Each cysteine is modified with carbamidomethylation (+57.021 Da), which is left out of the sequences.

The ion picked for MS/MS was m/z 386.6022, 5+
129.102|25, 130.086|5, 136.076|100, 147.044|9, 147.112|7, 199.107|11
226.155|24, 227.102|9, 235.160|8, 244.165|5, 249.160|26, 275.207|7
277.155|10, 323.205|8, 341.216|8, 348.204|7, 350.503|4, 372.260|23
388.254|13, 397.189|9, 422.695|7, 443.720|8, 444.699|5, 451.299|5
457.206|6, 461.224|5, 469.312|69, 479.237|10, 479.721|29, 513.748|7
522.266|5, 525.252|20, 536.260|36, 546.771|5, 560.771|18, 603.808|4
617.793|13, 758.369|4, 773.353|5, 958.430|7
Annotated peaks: 129.10 [y1-H2O], 130.09 [y1-NH3], 136.08 [imm(Y)], 147.11 [y1], 199.11 [int PE-CO], 226.16 [int PK], 227.10 [int PE], 235.16 [y4++], 249.16 [a2], 275.21 [y2], 277.16 [b2], 323.21 [int PPK], 348.20 [y6++], 350.50 [b8+++], 372.26 [y3], 451.30 [y4-H2O], 461.22 [b7++], 469.31 [y4], 525.25 [b8++], 560.77 [b9++], 617.79 [b10++]
Peptide call: YLYGRHMQANPEPPKK
Conf.: firm, 99%
PTMs: none; Chemical formula: C87H133N25O23S; Monoisotopic mass: 1927.9727 Da; Precursor error: +1.0 ppm; Share of listed intensity explained: 69%; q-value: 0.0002; Protein: Ras suppressor protein 1 (RSU1, Q15404); Taxon: Homo sapiens; Observed mass: 1927.975 Da; Order not fixed by the main ion series: Y1-L2, Y3-M7, P11-E12

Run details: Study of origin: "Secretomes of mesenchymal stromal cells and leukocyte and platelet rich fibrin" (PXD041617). The biological material was derived from Homo sapiens. Cleaved with trypsin. MS2 spectra: HCD, acquired on LTQ Orbitrap Elite.